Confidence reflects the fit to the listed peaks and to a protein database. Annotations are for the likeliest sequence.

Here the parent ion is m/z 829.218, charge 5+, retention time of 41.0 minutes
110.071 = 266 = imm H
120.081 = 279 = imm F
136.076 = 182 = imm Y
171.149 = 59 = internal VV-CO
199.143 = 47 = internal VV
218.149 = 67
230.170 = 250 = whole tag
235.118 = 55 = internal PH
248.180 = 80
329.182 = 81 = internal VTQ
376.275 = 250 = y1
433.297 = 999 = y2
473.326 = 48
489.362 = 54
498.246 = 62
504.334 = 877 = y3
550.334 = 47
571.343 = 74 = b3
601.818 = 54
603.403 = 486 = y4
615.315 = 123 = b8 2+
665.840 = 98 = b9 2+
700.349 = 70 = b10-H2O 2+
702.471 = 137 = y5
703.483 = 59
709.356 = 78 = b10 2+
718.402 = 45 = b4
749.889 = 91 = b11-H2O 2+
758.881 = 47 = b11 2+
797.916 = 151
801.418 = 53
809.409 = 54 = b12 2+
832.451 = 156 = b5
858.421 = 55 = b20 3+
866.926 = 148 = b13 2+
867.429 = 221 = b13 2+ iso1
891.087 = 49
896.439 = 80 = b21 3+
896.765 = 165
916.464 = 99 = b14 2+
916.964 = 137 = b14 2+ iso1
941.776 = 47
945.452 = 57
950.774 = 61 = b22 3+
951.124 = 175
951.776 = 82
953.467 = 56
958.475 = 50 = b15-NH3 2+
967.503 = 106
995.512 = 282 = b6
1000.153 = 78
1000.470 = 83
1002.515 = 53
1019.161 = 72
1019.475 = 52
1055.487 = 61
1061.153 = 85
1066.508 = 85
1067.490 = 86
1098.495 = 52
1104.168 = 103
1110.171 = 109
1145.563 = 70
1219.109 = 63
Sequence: [TMT6plex]-NVQFNYPHTSVTDVTQNNFHNYFGGSEIVVAGK[TMT6plex]
Certainty: secure, 99%
Alternatives: none
Modifications: a TMT 6/10/11-plex tag on the N-terminus and a TMT 6/10/11-plex tag on K33
Molecular formula: C181[13C]8H279N47[15N]2O56
Explained intensity: 71%
Bonds covered: 19 of 32
Protein: Inter-alpha-trypsin inhibitor heavy chain H2 (ITIH2, P19823)
Order not shown by the fragments: N1-Q3, P7-H8, T15-H20, F23-I28

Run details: This one is from Homo sapiens. Proteins were subjected to digestion with trypsin. Data were collected with HCD fragmentation on Orbitrap Exploris 480.